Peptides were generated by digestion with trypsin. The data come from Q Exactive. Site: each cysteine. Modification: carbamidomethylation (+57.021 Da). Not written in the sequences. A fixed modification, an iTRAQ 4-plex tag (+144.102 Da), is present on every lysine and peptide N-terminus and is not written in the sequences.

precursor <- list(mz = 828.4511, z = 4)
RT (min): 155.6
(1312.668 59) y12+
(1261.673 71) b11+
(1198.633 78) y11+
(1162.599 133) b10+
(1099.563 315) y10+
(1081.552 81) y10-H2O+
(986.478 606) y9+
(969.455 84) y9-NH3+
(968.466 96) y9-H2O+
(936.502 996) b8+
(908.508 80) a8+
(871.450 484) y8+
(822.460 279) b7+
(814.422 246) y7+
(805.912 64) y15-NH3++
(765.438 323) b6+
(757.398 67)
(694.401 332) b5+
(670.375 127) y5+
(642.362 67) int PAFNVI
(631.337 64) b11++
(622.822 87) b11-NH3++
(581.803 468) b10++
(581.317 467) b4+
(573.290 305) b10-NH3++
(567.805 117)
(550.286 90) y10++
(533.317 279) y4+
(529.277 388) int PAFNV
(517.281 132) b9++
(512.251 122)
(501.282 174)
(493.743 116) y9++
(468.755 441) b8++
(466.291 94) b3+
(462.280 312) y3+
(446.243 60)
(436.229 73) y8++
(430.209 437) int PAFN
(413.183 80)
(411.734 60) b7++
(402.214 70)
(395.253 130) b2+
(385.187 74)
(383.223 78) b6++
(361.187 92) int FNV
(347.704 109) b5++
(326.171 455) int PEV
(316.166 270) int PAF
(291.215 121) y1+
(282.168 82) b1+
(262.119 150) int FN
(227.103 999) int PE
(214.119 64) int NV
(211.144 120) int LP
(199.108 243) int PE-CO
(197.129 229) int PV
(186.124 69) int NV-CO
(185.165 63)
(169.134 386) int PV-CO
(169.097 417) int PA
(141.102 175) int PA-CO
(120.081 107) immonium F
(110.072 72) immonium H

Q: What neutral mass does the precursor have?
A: By the relation M = (m/z − 1.00728) × 4, M is 3309.775 Da.

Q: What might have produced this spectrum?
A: HIADLAGNPEVILPVPAFNVIN[+0.9840]GGSHAGNK
Match confidence: 0.99

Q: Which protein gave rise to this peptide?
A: Alpha-enolase (Eno1, P17182), residues 133 to 162 (shared; other genes: 1).

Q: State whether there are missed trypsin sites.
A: No missed cleavages.